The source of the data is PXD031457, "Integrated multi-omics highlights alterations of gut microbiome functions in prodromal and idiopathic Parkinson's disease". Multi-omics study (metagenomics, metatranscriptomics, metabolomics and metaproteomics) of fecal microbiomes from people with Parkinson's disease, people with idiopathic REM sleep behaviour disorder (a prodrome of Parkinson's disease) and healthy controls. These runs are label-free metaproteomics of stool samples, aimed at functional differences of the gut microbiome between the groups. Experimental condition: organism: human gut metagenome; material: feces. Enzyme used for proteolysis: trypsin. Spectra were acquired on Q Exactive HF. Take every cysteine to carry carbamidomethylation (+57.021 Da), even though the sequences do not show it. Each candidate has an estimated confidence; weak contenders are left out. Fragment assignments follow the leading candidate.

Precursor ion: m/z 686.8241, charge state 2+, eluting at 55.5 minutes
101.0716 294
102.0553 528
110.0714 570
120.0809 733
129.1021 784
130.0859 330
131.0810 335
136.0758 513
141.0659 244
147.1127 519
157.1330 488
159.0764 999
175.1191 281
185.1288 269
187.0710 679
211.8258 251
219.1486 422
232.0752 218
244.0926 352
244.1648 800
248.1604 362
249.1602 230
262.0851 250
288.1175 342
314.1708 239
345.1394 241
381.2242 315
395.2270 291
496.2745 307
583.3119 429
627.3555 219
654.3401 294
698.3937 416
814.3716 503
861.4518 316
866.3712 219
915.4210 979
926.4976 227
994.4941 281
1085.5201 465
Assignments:
- 147.1127: y1
- 248.1604: y2
- 395.2270: y3
- 496.2745: y4
- 583.3119: y5
- 654.3401: y6
- 814.3716: y7
- 915.4210: y8
- 1085.5201: y10
- 159.0764: b2
- 288.1175: b3
- 345.1394: b4
- 129.1021: y1-H2O
- 130.0859: y1-NH3
- 141.0659: b2-H2O
- 131.0810: a2
- 187.0710: internal-GE
- 232.0752: internal-CA
- 244.0926: internal-GEG
- 262.0851: internal-TC
- 102.0553: imm. E
- 120.0809: imm. F
Candidate: TGEGLTCASTFTK (0.99)
Mods: only the fixed ones | Elemental formula: C57H93N15O22S | Calculated monoisotopic mass: 1371.6340 Da | Mass error: -0.3 ppm | Intensity explained: 62% | Bonds covered: 11 of 12 | Precursor neutral mass: 1371.634 Da | Order not shown by the fragments: T1-G2